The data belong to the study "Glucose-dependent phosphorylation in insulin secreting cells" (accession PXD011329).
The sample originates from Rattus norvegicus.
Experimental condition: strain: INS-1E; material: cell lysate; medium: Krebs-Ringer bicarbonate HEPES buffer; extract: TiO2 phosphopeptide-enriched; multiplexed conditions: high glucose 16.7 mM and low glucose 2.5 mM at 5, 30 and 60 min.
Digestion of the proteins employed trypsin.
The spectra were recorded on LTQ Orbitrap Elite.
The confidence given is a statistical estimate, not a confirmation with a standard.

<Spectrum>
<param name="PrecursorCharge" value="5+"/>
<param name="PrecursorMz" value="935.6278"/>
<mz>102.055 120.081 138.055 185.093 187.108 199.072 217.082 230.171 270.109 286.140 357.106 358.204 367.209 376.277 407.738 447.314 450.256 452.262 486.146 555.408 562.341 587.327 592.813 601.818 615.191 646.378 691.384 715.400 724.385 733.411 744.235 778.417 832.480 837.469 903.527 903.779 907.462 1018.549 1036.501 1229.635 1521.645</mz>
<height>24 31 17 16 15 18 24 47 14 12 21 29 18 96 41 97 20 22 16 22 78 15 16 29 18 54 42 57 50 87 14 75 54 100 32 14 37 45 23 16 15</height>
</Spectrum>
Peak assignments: [(376.277, "y_1 +K[TMT6plex]"), (447.314, "y_2 +A"), (562.341, "y_3 +D"), (691.384, "y_4 +E"), (778.417, "y_5 +S"), (907.462, "y_6 +E"), (1036.501, "y_7 +E"), (450.256, "b_2 +[TMT6plex]-YG"), (646.378, "b_4 +PV"), (733.411, "b_5 +S"), (832.480, "b_6 +V"), (1018.549, "b_8 +AD"), (1521.645, "y_12-H3PO4"), (715.400, "b_5-H2O"), (187.108, "internal-VS"), (199.072, "internal-DT-H2O"), (217.082, "internal-DT"), (286.140, "internal-VAD"), (102.055, "imm. E"), (120.081, "imm. F"), (230.171, "whole tag")]
Top candidate: [TMT6plex]-YGPVSVADTTGSGAADAK[TMT6plex]DDDDIDLFGS[Phospho]DDEEESEDAK[TMT6plex] (confidence 0.35); or [TMT6plex]-YGPVSVADTT[Phospho]GSGAADAK[TMT6plex]DDDDIDLFGSDDEEESEDAK[TMT6plex] (confidence 0.25); or [TMT6plex]-YGPVSVADT[Phospho]TGSGAADAK[TMT6plex]DDDDIDLFGSDDEEESEDAK[TMT6plex] (confidence 0.20); or [TMT6plex]-YGPVSVADTTGS[Phospho]GAADAK[TMT6plex]DDDDIDLFGSDDEEESEDAK[TMT6plex] (confidence 0.10)
From protein: Elongation factor 1-beta (Eef1b2, A6IPG1)
Position in protein: 79-116
Protein's organism: Rattus norvegicus
Neutral mass: 4673.103 Da